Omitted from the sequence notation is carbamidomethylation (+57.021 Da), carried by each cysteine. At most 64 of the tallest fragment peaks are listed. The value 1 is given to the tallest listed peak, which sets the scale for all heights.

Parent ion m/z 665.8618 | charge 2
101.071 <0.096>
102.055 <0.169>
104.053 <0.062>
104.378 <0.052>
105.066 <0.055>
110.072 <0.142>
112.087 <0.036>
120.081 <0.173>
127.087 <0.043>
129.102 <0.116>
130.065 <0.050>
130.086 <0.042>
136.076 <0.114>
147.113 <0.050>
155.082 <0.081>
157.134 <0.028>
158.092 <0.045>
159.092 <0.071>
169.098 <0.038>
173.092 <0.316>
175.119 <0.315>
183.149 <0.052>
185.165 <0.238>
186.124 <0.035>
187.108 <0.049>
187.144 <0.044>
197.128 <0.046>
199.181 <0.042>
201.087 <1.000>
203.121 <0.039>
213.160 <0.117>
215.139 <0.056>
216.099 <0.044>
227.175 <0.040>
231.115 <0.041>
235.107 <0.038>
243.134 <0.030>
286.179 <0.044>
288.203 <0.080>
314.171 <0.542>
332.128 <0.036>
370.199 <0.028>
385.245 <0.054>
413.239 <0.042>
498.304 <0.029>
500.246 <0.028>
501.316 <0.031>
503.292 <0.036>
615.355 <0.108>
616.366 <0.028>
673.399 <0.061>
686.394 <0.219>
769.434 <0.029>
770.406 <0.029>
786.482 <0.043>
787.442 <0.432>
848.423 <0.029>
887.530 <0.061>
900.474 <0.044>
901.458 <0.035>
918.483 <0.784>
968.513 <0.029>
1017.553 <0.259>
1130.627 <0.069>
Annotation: 102.055 imm E, 104.053 imm M, 112.087 imm R-NH3, 158.092 y1-NH3, 173.092 a2, 175.119 y1, 185.165 int(LV-CO), 201.087 b2, 203.121 int(VM-CO), 213.160 int(LV), 215.139 int(EL-CO), 231.115 int(VM), 243.134 int(EL), 286.179 a3, 288.203 y2, 314.171 b3, 385.245 a4, 413.239 b4, 501.316 y4, 615.355 y5, 686.394 y6, 769.434 y7-H2O, 787.442 y7, 900.474 y8-H2O, 901.458 y8-NH3, 918.483 y8, 1017.553 y9, 1130.627 y10
Likeliest peptide: AELVMTANNVLR
Chance of being right: 0.99
PTMs: none | Calculated monoisotopic mass: 1329.7075 Da | Precursor mass error: +1.2 ppm | Cleavages seen: 9 of 11 | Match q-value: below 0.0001 | Source protein: N-acetyltransferase YedL (L490_4259, A0ABR4RIH7) | Residues: 200-211 | Taxon: Bordetella bronchiseptica | Precursor neutral mass: 1329.709 Da

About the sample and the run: Sampled organism(s): Bordetella bronchiseptica. Recorded for this sample: material: cells; medium: Stainer-Scholte medium. The enzyme used for digestion was trypsin. Acquisition instrument: Q Exactive.